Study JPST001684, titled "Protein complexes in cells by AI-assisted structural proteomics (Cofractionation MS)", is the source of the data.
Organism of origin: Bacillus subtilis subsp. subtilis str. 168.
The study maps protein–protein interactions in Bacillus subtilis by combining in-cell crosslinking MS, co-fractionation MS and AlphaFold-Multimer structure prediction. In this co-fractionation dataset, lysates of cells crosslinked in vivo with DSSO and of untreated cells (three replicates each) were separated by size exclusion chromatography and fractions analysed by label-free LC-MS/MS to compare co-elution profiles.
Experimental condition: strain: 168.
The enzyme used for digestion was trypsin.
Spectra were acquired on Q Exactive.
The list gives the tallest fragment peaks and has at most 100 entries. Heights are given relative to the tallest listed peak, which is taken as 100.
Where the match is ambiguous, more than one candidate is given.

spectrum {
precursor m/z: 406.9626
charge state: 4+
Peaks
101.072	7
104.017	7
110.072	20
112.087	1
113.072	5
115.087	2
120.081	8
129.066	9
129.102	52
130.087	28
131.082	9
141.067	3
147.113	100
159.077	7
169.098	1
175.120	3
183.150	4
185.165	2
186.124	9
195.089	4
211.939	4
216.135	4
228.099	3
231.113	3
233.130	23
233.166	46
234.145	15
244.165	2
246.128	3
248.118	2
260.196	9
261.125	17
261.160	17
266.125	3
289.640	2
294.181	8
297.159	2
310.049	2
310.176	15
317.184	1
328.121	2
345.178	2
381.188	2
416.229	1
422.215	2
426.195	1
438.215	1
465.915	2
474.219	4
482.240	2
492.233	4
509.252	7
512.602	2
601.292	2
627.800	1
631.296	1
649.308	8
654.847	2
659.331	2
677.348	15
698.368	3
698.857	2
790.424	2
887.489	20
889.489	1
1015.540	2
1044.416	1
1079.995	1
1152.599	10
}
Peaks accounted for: 147.11 y(1) | 234.15 y(2) | 492.23 y(4) | 677.35 y(6) | 790.42 y(7) | 887.49 y(8) | 1015.54 y(10) | 1152.60 y(11) | 654.85 y(13)++ | 698.37 y(14)++ | 465.92 y(14)+++ | 129.07 b(2) | 129.10 y(1)-H2O | 130.09 y(1)-NH3 | 216.14 y(2)-H2O | 345.18 y(3)-H2O | 474.22 y(4)-H2O | 659.33 y(6)-H2O | 649.31 b(8)-H2O | 101.07 a(2) | 131.08 internal-GT-CO | 141.07 internal-GT-H2O | 159.08 internal-GT | 169.10 internal-AP | 186.12 internal-GK | 195.09 internal-HG | 266.13 internal-HGA | 381.19 internal-SGVH | 110.07 imm. H
Call: AGTSGVHGAPLGKEESK (confidence 0.99)
Modified residues: none; Formula: C68H113N21O25; Monoisotopic mass: 1623.8216 Da; Backbone bonds with an ion: 11 of 16; Species: Bacillus subtilis; Observed mass: 1623.821 Da; Order not shown by the fragments: A1-G2, G5-V6, G8-A9, G12-K13